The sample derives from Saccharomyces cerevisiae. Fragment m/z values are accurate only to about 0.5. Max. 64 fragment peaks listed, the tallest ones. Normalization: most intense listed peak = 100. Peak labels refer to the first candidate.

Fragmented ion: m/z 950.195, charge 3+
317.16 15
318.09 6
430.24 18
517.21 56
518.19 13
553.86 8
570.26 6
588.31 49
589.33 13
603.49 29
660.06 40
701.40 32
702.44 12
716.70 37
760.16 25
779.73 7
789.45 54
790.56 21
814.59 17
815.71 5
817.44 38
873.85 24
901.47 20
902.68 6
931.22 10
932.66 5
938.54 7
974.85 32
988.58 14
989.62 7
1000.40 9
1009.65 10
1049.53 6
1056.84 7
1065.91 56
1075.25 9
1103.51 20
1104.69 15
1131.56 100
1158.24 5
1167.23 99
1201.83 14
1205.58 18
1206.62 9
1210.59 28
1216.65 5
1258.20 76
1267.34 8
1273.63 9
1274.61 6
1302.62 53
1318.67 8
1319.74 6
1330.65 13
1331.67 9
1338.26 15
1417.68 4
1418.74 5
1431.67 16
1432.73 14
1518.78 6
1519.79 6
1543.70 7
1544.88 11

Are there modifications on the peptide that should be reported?
Yes. Modification(s): a TMT 6/10/11-plex tag on the N-terminus and oxidation on M2.

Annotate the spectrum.
y3	317.16
y4	430.24
y5	517.21
y5 isotope	518.19
b8 2+	553.86
y6-H2O	570.26
y6	588.31
y6 isotope	589.33
b9 2+	603.49
b10 2+	660.06
y7	701.40
y7 isotope	702.44
b5	789.45
b5 isotope	790.56
y8	814.59
y8 isotope	815.71
b14 2+	817.44
b15 2+	873.85
y9	901.47
b16 2+	931.22
b17 2+	974.85
y10	988.58
y10 isotope	989.62
b7	1049.53
y11	1103.51
y11 isotope	1104.69
b20 2+	1131.56
b9	1205.58
b9 isotope	1206.62
b22 2+	1210.59
y12	1216.65
y13	1273.63
y13 isotope	1274.61
b24 2+	1302.62
b10	1318.67
b10 isotope	1319.74
y14	1330.65
y14 isotope	1331.67
y15	1417.68
y15 isotope	1418.74
b11	1431.67
b11 isotope	1432.73
b12	1518.78
b12 isotope	1519.79

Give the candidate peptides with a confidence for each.
[+229.1629]-LM[+15.9949]AEVPYGVLLSGGLDSSLIASIAAR (confident)

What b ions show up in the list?
b5, b7, b8, b9, b10, b11, b12, b14, b15, b16, b17, b20, b22 and b24.

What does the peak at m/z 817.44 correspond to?
Identity of m/z 817.44: b14 2+ - the first 14 residues (LMAEVPYGVLLSGG), charge 2+.